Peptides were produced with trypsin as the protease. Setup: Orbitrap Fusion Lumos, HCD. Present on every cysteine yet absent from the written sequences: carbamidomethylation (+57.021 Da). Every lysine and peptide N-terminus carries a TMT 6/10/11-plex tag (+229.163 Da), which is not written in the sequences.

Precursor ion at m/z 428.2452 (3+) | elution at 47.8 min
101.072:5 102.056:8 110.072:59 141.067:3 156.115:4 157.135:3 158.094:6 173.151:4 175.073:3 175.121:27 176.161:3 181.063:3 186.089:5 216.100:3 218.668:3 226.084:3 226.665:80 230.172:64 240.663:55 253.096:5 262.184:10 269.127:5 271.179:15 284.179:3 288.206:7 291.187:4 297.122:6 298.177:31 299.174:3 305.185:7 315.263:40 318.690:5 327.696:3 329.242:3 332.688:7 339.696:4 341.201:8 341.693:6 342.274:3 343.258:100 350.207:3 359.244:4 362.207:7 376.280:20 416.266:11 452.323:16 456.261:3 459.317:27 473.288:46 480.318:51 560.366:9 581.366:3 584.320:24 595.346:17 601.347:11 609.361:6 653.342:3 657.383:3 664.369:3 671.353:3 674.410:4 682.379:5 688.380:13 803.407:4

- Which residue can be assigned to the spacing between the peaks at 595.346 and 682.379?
  Spacing 87.033 -> serine (S), residue mass 87.032.

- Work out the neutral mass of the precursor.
  The neutral mass is 1281.714 Da, from (m/z − 1.00728) × 3.

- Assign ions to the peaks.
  [(101.072, "Q immonium"), (110.072, "H immonium"), (158.094, "y1-17"), (175.121, "y1"), (186.089, "QG internal"), (216.100, "SQ internal"), (230.172, "tag ion"), (240.663, "b2(2+)"), (253.096, "HD internal"), (271.179, "y2-17"), (288.206, "y2"), (298.177, "b3(2+)"), (299.174, "GGAI internal"), (315.263, "a1"), (332.688, "b4-18(2+)"), (341.693, "b4(2+)"), (343.258, "b1"), (359.244, "y3"), (416.266, "y4"), (452.323, "a2"), (456.261, "y5-17"), (473.288, "y5"), (480.318, "b2"), (584.320, "y6-17"), (595.346, "b3"), (601.347, "y6"), (664.369, "b4-18"), (671.353, "y7-17"), (682.379, "b4"), (688.380, "y7"), (803.407, "y8")]

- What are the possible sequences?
  LHDSQGGAIR (prob. 99%)

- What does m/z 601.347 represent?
  The ion y6 accounts for m/z 601.347: the last 6 residues (QGGAIR), charge 1+.